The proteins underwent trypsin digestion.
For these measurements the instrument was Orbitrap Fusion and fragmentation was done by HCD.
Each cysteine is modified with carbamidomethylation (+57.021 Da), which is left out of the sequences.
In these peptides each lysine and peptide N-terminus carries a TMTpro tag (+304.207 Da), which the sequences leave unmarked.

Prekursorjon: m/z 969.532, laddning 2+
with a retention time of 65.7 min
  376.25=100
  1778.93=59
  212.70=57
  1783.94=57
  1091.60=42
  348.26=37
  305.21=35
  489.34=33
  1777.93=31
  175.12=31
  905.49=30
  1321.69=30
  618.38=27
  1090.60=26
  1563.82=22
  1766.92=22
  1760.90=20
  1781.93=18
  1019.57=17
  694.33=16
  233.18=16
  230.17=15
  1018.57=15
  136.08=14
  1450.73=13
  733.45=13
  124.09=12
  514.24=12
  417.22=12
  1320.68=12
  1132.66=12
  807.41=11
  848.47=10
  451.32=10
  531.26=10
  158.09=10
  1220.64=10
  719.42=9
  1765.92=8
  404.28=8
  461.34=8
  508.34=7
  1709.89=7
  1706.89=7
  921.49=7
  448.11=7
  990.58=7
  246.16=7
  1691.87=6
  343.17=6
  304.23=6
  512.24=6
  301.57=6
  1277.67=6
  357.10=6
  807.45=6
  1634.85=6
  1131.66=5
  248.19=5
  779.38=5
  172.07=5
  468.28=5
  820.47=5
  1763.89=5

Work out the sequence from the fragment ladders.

A neutral mass of 1937.049 Da follows from the precursor at m/z 969.532 with charge 2+.

y ladder (C-terminus first), start = water + proton (19.018):
y1 175.12: +156.10 = R
y2 246.16: +71.04 = A
y4 417.22: +171.06 = possibly G + N (order not shown)
y5 531.26: +114.04 = N
y6 694.33: +163.07 = Y
y7 807.41: +113.08 = L/I
y? 1090.60: +283.19 = an unresolved gap
y? 1320.68: +230.08 = possibly E + T (order not shown)
Final y -> MH+: 617.38 = an unresolved gap

Reading from the N-terminal end, the b series starts at a proton (1.007):
b1 376.25: +375.24 = A with the terminal +304.21
b2 489.34: +113.09 = L/I
b3 618.38: +129.04 = E
b4 719.42: +101.04 = T
b5 848.47: +129.05 = E
b6 905.49: +57.02 = G
b7 1018.57: +113.08 = L/I
b8 1131.66: +113.09 = L/I

These singly charged ions give only part of the sequence: ALETEGLLLYN[gap 171.06]AR. L is written for L/I.

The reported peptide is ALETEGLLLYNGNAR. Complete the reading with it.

GN weighs 171.064, for the gap of 171.06.
Calculated mass 1937.054 Da; observed 1937.049 Da.

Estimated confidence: firm, 99%
Ion assignments: y1 175.12, y2 246.16, y4 417.22, y5 531.26, y6 694.33, y7 807.41, y10 1090.60, y12 1320.68, b1 376.25, b2 489.34, b3 618.38, b4 719.42, b5 848.47, b6 905.49, b7 1018.57, b8 1131.66, y1-NH3 158.09, y3-NH3 343.17, y5-NH3 514.24, a1 348.26, a2 461.34, a5 820.47, a7 990.58, internal NG 172.07, imm Y 136.08, whole tag 305.21, b7 isotope 1019.57